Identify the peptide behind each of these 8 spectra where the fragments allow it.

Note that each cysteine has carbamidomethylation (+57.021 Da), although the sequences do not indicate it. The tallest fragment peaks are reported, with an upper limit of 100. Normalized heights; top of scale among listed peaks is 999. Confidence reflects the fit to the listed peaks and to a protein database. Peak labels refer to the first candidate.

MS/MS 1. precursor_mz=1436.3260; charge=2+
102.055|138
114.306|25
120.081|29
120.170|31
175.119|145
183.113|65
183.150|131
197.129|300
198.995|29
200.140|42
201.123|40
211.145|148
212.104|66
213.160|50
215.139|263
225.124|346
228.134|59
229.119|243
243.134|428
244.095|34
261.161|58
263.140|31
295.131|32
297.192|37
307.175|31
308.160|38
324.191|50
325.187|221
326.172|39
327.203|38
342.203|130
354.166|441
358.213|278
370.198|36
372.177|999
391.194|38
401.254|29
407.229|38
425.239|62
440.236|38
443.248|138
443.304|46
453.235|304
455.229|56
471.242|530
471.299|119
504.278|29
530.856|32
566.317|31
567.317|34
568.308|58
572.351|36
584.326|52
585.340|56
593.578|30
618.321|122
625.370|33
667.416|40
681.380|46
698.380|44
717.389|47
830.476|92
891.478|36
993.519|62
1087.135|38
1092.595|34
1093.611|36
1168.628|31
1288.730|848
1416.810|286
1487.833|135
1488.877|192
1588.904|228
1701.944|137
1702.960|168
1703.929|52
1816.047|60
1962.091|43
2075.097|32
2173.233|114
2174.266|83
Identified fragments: 175.119 (y1 +R) | 391.194 (y3 +SE) | 504.278 (y4 +L) | 618.321 (y5 +N) | 717.389 (y6 +V) | 830.476 (y7 +L) | 993.519 (y8 +Y) | 1092.595 (y9 +V) | 1288.730 (y11 +PV) | 1416.810 (y12 +K) | 1487.833 (y13 +A) | 1588.904 (y14 +T) | 243.134 (b2 +EI) | 372.177 (b3 +E) | 471.242 (b4 +V) | 584.326 (b5 +I) | 698.380 (b6 +N) | 225.124 (b2-H2O) | 354.166 (b3-H2O) | 453.235 (b4-H2O) | 566.317 (b5-H2O) | 891.478 (b8-NH3) | 102.055 (a1) | 215.139 (a2) | 443.248 (a4) | 183.113 (internal LS-H2O) | 183.150 (internal PL-CO) | 197.129 (internal PV) | 200.140 (internal AK) | 201.123 (internal LS) | 211.145 (internal PL) | 212.104 (internal NP) | 213.160 (internal VI) | 228.134 (internal IN) | 229.119 (internal EV) | 261.161 (internal LF) | 263.140 (internal VY) | 297.192 (internal AKP) | 324.191 (internal IEV-H2O) | 325.187 (internal INP) | 327.203 (internal VIN) | 342.203 (internal IEV) | 358.213 (internal PLF) | 471.299 (internal PLFL) | 120.081 (Imm-F) | 567.317 (b5-H2O 13C)
Assignment: EIEVINPLFLLTAKPVVYLVNLSER picked at isotope +2, 98%
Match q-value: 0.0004

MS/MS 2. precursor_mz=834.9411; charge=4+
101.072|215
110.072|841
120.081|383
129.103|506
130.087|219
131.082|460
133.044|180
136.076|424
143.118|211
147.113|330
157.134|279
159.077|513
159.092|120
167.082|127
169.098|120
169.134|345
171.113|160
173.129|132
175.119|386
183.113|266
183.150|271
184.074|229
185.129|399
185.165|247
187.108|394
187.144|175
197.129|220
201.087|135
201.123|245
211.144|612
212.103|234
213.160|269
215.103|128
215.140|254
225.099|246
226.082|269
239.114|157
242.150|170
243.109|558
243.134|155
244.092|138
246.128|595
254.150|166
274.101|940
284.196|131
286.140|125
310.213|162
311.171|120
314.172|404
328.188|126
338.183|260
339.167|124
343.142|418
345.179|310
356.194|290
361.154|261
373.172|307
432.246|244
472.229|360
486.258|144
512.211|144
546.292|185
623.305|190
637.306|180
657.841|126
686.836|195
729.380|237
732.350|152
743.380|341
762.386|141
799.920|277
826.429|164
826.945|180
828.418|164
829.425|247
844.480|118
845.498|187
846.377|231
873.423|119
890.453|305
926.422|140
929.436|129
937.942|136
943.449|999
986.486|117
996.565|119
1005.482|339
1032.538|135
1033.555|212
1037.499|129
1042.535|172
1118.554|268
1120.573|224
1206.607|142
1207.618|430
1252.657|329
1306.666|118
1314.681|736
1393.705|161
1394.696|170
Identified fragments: 147.113 (y1 +K) | 432.246 (y4 +PST) | 546.292 (y5 +N) | 732.350 (y7 +AD) | 943.449 (y9 +PN) | 472.229 (y9++) | 1252.657 (y12 +PLV) | 159.077 (b2 +SA) | 274.101 (b3 +D) | 373.172 (b4 +V) | 486.258 (b5 +L) | 828.418 (b8 +VNE) | 129.103 (y1-H2O) | 130.087 (y1-NH3) | 159.092 (y3-H2O++) | 926.422 (y9-NH3) | 131.082 (a2) | 345.179 (a4) | 286.140 (internal ADV) | 310.213 (internal PLV) | 311.171 (internal VPN) | 328.188 (internal DVL) | 512.211 (internal PNADN) | 110.072 (Imm-H) | 829.425 (b8 13C)
Assignment: SADVLVNENEPPRELGHLLPLVPNADNPSTK picked at isotope +1, 55%; SADVLVNEN[Deamidated]EPPRELGHLLPLVPNADNPSTK, 25%; SADVLVN[Deamidated]ENEPPRELGHLLPLVPNADNPSTK, 10%
Either deamidation, or the instrument picked a heavier isotope.

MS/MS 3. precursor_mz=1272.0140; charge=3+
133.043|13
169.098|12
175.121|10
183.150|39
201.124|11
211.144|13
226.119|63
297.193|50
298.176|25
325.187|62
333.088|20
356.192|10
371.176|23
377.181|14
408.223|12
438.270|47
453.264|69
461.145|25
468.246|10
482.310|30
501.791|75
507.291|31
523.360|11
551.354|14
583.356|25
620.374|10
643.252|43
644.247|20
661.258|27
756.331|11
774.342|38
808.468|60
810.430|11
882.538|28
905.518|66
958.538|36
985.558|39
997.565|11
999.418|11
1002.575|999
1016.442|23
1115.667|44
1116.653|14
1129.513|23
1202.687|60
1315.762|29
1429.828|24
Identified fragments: 175.121 (y1 +R) | 482.310 (y4 +PLP) | 583.356 (y5 +T) | 808.468 (y7 +PQ) | 905.518 (y8 +P) | 453.264 (y8++) | 1002.575 (y9 +P) | 501.791 (y9++) | 1115.667 (y10 +L) | 1202.687 (y11 +S) | 1315.762 (y12 +L) | 333.088 (b3 +DGC) | 461.145 (b4 +Q) | 661.258 (b6 +SL) | 774.342 (b7 +I) | 1016.442 (b9 +NQ) | 1129.513 (b10 +L) | 985.558 (y9-NH3) | 643.252 (b6-H2O) | 644.247 (b6-NH3) | 756.331 (b7-H2O) | 999.418 (b9-NH3) | 169.098 (internal PA) | 183.150 (internal PI-CO) | 201.124 (internal SL) | 211.144 (internal PI) | 226.119 (internal PQ) | 298.176 (internal PIS) | 325.187 (internal PAGV) | 356.192 (internal INQ) | 371.176 (internal CPI) | 438.270 (internal PAGVL) | 551.354 (internal PAGVLL) | 133.043 (Imm-C(cam))
Assignment: DGCQSLINQLLTACPISSTPAGVLLSLPPPQTPLPR picked at isotope +2, 90%
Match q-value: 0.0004

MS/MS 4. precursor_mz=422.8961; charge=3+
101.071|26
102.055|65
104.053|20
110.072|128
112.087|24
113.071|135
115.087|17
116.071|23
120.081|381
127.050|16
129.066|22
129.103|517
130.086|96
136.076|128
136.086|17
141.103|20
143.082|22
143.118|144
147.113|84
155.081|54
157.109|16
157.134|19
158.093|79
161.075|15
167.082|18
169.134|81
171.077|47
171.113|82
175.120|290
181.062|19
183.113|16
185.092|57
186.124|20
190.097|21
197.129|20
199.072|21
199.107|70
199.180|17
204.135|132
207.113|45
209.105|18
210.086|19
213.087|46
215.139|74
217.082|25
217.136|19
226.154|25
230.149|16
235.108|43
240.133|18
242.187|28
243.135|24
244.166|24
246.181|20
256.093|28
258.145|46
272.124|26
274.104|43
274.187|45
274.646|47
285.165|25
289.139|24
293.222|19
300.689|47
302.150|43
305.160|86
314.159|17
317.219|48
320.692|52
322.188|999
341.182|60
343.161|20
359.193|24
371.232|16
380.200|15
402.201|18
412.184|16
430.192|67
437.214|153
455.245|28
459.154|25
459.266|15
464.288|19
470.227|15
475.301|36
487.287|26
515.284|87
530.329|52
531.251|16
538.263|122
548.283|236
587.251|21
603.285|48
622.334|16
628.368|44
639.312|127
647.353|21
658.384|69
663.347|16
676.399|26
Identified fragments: 175.120 (y1 +R) | 322.188 (y2 +F) | 437.214 (y3 +D) | 538.263 (y4 +T) | 639.312 (y5 +T) | 242.187 (b2 +LK) | 371.232 (b3 +E) | 515.284 (b5 +SG) | 258.145 (b5++) | 628.368 (b6 +I) | 157.109 (y1-H2O) | 158.093 (y1-NH3) | 305.160 (y2-NH3) | 487.287 (a5) | 256.093 (internal ESG-H2O) | 274.104 (internal ESG) | 359.193 (internal SGIT) | 402.201 (internal KESG) | 102.055 (Imm-E) | 112.087 (Imm-R-NH3) | 120.081 (Imm-F)
Assignment: LKESGITTDFR, 99%
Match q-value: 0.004
Termini: one end was not made by the enzyme

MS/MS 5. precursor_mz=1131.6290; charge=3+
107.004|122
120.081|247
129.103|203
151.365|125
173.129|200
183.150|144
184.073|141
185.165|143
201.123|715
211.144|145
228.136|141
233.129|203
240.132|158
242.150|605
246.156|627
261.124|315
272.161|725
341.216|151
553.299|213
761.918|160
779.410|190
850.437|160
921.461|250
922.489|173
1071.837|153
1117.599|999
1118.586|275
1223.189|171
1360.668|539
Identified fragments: 246.156 (y2 +AR) | 779.410 (y7) | 850.437 (y8 +A) | 921.461 (y9 +A) | 1117.599 (y11 +PV) | 1360.668 (y13 +NE) | 240.132 (b2-NH3) | 120.081 (b2-H2O++) | 553.299 (b5-NH3) | 242.150 (internal LQ) | 341.216 (internal VLQ)
Assignment: QKEALLAAAAAANLEVLQLINEPVAAALAYDAR picked at isotope +1, 55%

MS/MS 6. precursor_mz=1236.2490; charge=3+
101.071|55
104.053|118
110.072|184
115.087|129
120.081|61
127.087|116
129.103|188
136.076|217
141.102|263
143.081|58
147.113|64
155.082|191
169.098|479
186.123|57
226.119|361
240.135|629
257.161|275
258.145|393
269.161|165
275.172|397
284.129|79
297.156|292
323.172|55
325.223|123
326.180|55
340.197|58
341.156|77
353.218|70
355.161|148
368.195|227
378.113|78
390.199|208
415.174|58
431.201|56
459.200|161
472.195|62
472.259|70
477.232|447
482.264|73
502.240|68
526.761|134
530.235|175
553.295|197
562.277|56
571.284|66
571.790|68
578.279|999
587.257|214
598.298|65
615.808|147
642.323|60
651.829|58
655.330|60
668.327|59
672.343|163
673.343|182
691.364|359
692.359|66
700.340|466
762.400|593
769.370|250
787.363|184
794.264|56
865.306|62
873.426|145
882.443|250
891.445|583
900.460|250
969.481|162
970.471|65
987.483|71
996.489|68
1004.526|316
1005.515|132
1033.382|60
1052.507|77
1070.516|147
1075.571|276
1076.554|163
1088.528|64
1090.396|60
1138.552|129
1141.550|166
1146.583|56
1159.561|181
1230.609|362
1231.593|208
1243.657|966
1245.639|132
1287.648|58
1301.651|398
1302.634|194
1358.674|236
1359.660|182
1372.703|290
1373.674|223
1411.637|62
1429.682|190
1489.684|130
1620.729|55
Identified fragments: 147.113 (y1 +K) | 275.172 (y2 +Q) | 390.199 (y3 +D) | 477.232 (y4 +S) | 578.279 (y5 +T) | 691.364 (y6 +L) | 762.400 (y7 +A) | 891.445 (y8 +E) | 1004.526 (y9 +I) | 1075.571 (y10 +A) | 1146.583 (y11 +A) | 1243.657 (y12 +P) | 1358.674 (y13 +D) | 459.200 (b4) | 530.235 (b5 +A) | 587.257 (b6 +G) | 700.340 (b7 +I) | 787.363 (b8 +S) | 900.460 (b9 +L) | 987.483 (b10 +S) | 1088.528 (b11 +T) | 1159.561 (b12 +A) | 1230.609 (b13 +A) | 615.808 (b13++) | 1301.651 (b14 +A) | 1372.703 (b15 +A) | 129.103 (y1-H2O) | 257.161 (y2-H2O) | 258.145 (y2-NH3) | 673.343 (y6-H2O) | 873.426 (y8-H2O) | 769.370 (b8-H2O) | 882.443 (b9-H2O) | 969.481 (b10-H2O) | 1070.516 (b11-H2O) | 1141.550 (b12-H2O) | 571.284 (b12-H2O++) | 642.323 (b14-H2O++) | 431.201 (a4) | 502.240 (a5) | 672.343 (a7) | 115.087 (internal AA-CO) | 127.087 (internal GP-CO) | 141.102 (internal PA-CO) | 143.081 (internal AA) | 155.082 (internal GP) | 169.098 (internal PA) | 226.119 (internal AGP) | 240.135 (internal PAA) | 297.156 (internal AAGP) | 353.218 (internal PAAI) | 355.161 (internal DPAA) | 378.113 (internal MMD) | 482.264 (internal PAAIE) | 553.295 (internal PAAIEA) | 101.071 (Imm-Q) | 104.053 (Imm-M) | 110.072 (Imm-H) | 136.076 (Imm-Y) | 571.790 (b12-H2O++ 13C)
Assignment: YASHAGISLSTAAAAGPAAGGGGGMMMDPAAIEALTSDQK picked at isotope +2, 99%
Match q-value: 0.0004

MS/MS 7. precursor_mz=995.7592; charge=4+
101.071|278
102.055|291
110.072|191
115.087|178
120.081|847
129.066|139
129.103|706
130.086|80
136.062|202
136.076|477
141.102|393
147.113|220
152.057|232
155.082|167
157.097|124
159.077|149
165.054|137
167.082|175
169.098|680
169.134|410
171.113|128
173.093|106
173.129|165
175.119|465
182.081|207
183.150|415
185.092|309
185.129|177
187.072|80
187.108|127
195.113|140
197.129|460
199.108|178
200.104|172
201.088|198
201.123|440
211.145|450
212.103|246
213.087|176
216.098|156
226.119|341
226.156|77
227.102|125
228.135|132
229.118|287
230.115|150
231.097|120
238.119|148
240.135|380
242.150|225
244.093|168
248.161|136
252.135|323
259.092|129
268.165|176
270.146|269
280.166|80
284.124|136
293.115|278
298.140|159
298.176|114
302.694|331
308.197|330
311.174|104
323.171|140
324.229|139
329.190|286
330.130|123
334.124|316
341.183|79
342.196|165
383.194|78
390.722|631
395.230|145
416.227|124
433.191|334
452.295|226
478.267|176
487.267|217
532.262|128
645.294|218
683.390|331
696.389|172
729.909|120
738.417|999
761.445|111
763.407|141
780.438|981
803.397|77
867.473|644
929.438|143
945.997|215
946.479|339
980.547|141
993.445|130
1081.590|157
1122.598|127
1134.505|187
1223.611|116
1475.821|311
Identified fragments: 175.119 (y1 +R) | 329.190 (y3 +PG) | 416.227 (y4 +S) | 487.267 (y5 +A) | 683.390 (y7 +PV) | 342.196 (y7++) | 780.438 (y8 +P) | 390.722 (y8++) | 867.473 (y9 +S) | 980.547 (y10 +L) | 1081.590 (y11 +T) | 1475.821 (y15) | 738.417 (y15++) | 334.124 (b2 +M[Oxidation]W) | 433.191 (b3 +V) | 532.262 (b4 +V) | 200.104 (y4-NH3++) | 763.407 (y8-NH3) | 729.909 (y15-NH3++) | 240.135 (internal APA) | 252.135 (internal PAT-H2O) | 268.165 (internal PVA) | 270.146 (internal PAT) | 280.166 (internal SLP-H2O) | 298.176 (internal SLP) | 308.197 (internal LPP) | 324.229 (internal PLL) | 341.183 (internal APAT) | 395.230 (internal SLPP) | 101.071 (Imm-Q) | 102.055 (Imm-E)
Assignment: M[Oxidation]WVVESAS[Phospho]PSPSAPATPLLQASSLPPLSTLSPPVASPGR picked at isotope +1, 50%; M[Oxidation]WVVES[Phospho]ASPSPSAPATPLLQASSLPPLSTLSPPVASPGR picked at isotope +1, 20%; M[Oxidation]WVVESASPS[Phospho]PSAPATPLLQASSLPPLSTLSPPVASPGR picked at isotope +1, 10%; MW[Oxidation]VVESAS[Phospho]PSPSAPATPLLQASSLPPLSTLSPPVASPGR picked at isotope +1, 10%
Same sequence; the site is what is uncertain.

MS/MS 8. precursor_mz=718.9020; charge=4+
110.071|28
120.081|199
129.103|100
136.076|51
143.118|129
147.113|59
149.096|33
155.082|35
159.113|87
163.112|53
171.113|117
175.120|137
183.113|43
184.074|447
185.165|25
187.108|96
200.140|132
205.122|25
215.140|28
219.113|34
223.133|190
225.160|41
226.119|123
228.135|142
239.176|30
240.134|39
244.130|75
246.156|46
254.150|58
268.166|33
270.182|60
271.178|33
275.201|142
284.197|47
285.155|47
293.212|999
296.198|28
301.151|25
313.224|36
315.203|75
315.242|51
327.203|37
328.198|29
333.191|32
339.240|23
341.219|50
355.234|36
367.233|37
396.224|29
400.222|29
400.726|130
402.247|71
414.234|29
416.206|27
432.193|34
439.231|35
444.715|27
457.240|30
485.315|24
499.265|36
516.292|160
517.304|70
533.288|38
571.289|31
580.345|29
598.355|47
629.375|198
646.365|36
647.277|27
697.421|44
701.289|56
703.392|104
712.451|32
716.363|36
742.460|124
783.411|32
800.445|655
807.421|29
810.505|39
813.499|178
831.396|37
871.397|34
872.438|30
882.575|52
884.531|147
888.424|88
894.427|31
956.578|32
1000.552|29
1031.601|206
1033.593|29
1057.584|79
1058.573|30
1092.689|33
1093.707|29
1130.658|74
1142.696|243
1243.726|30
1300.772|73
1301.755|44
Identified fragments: 175.120 (y1 +R) | 246.156 (y2 +A) | 402.247 (y4 +GV) | 516.292 (y5 +N) | 629.375 (y6 +L) | 742.460 (y7 +L) | 813.499 (y8 +A) | 884.531 (y9 +A) | 1031.601 (y10 +F) | 1130.658 (y11 +V) | 1300.772 (y13 +GL) | 228.135 (b2 +NL) | 285.155 (b3 +G) | 432.193 (b4 +M[Oxidation]) | 647.277 (b7 +GSA) | 831.396 (b9 +AI) | 888.424 (b10 +G) | 328.198 (y3-NH3) | 499.265 (y5-NH3) | 701.289 (b8-NH3) | 871.397 (b10-NH3) | 200.140 (a2) | 270.182 (internal GLV) | 284.197 (internal IGL) | 341.219 (internal LLN) | 355.234 (internal AIGL) | 120.081 (Imm-F)
Assignment: NLGM[Oxidation]GSAAIGLTGAGIGIGLVFAALLNGVAR picked at isotope +2, 99%
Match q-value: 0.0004

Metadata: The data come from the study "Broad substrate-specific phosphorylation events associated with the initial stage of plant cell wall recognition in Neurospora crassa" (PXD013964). The sample analysed here came from Neurospora crassa. Protein cleavage by trypsin. The instrument was Q Exactive.